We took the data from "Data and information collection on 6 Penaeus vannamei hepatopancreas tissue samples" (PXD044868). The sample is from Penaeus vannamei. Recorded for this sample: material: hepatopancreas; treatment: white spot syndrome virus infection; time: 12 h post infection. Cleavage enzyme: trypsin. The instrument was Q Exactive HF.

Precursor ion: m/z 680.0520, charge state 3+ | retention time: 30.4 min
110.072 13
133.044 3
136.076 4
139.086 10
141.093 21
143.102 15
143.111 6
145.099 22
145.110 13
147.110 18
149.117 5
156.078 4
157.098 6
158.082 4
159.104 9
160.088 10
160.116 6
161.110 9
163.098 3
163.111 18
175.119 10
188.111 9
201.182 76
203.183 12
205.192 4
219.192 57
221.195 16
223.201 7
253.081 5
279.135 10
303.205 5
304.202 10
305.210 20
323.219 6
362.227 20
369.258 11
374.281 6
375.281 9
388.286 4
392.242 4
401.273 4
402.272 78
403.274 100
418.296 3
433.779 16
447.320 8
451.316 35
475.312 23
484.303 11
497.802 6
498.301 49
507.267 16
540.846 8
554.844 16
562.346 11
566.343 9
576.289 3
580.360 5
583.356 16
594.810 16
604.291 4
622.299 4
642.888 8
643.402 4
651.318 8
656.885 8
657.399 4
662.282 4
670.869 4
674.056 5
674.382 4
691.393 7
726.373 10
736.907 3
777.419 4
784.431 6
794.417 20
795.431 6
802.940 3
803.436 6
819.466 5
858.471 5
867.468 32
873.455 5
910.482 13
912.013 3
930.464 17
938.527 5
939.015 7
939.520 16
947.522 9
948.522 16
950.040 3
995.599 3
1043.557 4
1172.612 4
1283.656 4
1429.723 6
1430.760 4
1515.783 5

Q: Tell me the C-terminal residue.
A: K, lysine.

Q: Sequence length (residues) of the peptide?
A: The peptide is 9 residues long.

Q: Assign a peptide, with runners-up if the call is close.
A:
  [iTRAQ8plex]-K[iTRAQ8plex]EEIGFC[Carbamidomethyl]DK[iTRAQ8plex] 99%

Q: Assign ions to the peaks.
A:
451.32 y1
566.34 y2
726.37 y3
873.46 y4
930.46 y5
1043.56 y6
651.32 y8²⁺
369.26 b1²⁺
433.78 b2²⁺
995.60 b3
498.30 b3²⁺
554.84 b4²⁺
583.36 b5²⁺
656.89 b6²⁺
736.91 b7²⁺
794.42 b8²⁺
674.06 precursor-H2O³⁺
674.38 precursor-NH3³⁺
133.04 imm(C(cam))
305.21 whole tag

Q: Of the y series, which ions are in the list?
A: y1, y2, y3, y4, y5, y6 and y8.

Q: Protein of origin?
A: T-complex protein 1 subunit theta (C7M84_009137, A0A3R7QPD2), residues 341 to 349.

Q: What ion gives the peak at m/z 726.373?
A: Ion y3 is the peak at m/z 726.373: the last 3 residues (CDK), charge 1+.